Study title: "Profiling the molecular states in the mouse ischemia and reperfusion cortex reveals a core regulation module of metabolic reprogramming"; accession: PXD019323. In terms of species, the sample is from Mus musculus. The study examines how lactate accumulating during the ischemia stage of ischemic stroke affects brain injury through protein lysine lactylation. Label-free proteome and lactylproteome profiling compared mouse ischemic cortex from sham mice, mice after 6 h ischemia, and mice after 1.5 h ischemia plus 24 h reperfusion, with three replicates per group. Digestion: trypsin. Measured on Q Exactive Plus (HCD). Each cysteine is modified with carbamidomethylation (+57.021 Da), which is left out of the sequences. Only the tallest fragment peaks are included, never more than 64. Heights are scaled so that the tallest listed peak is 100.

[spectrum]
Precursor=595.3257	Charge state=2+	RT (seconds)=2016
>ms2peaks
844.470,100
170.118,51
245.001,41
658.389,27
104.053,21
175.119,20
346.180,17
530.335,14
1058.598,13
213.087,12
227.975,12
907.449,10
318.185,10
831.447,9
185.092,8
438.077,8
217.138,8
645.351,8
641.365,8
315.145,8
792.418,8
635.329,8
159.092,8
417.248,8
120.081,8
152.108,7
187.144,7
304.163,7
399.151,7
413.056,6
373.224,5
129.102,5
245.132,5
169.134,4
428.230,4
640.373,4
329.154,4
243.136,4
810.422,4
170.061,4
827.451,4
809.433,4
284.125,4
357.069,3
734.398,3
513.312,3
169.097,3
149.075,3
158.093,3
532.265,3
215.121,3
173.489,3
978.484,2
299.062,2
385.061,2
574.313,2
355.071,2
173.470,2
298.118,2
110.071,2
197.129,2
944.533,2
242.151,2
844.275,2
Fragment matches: immonium M at 104.053, y1-17 at 158.093, immonium W at 159.092, y1 at 175.119, int QL at 242.151, int LE at 243.136, y2 at 304.163, int WQ at 315.145, a2 at 318.185, b2-17 at 329.154, b2 at 346.180, y3 at 417.248, int WQL at 428.230, y4 at 530.335, b3 at 532.265, y5-18 at 640.373, y5-17 at 641.365, y5 at 658.389, y6-17 at 827.451, y6 at 844.470, y7 at 1058.598
ID: MK(+86.04)WQLLER (high)
Theoretical neutral mass: 1188.6325 Da
Share of listed intensity explained: 49%
Bonds covered: 7 of 7
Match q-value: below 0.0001
From protein: Kinesin-like protein KIF21A (Kif21a, Q9QXL2)
Protein positions: 923-930
Protein's organism: Mus musculus
Order taken from the database: none